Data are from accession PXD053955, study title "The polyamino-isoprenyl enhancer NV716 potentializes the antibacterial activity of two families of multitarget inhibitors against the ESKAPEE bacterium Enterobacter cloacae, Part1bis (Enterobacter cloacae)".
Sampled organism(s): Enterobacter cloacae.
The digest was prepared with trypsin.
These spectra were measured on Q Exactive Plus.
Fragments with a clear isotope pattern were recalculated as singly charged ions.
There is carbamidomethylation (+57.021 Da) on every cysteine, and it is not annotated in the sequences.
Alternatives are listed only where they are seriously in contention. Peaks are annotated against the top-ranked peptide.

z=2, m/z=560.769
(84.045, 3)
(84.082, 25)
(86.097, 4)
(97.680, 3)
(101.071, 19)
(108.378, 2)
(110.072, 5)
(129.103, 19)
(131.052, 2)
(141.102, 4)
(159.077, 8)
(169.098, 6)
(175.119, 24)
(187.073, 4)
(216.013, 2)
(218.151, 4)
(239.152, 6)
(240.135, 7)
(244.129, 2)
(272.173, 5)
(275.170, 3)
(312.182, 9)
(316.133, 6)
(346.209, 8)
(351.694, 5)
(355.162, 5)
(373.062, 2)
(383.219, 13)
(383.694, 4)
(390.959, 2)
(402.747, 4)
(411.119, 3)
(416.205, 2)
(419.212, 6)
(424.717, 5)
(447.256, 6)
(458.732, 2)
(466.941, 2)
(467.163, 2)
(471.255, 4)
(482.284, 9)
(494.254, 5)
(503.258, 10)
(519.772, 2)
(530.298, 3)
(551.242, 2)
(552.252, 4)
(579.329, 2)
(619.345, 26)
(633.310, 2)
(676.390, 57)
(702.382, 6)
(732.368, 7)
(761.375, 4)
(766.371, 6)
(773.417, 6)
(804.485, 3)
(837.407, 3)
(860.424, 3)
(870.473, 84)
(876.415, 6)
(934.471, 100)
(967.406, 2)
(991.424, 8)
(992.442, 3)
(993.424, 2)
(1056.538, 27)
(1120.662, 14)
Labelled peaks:
175.119	y1+ +R
312.182	y2+ +H
383.219	y3+ +A
482.284	y4+ +V
619.345	y5+ +H
766.371	y6+ +M(ox)
383.694	y6++
419.212	y7++ +A
934.471	y8+ +P
503.258	y9++ +A
187.073	b2+ +DA
355.162	b4+ +PA
702.382	y6-CH4SO+
351.694	y6-CH4SO++
773.417	y7-CH4SO+
870.473	y8-CH4SO+
471.255	y9-CH4SO++
159.077	a2+
552.252	precursor-NH3++
240.135	APA internal
316.133	PAM(ox) internal
110.072	imm. H
Putative peptide: DAPAM(ox)HVAHR (confidence 0.99)
Modified residues: oxidation on M5; Theoretical neutral mass: 1119.5244 Da; From protein: Formate-dependent phosphoribosylglycinamide formyltransferase (purT, A0A7H8UFW8); Residues the ladder does not order: none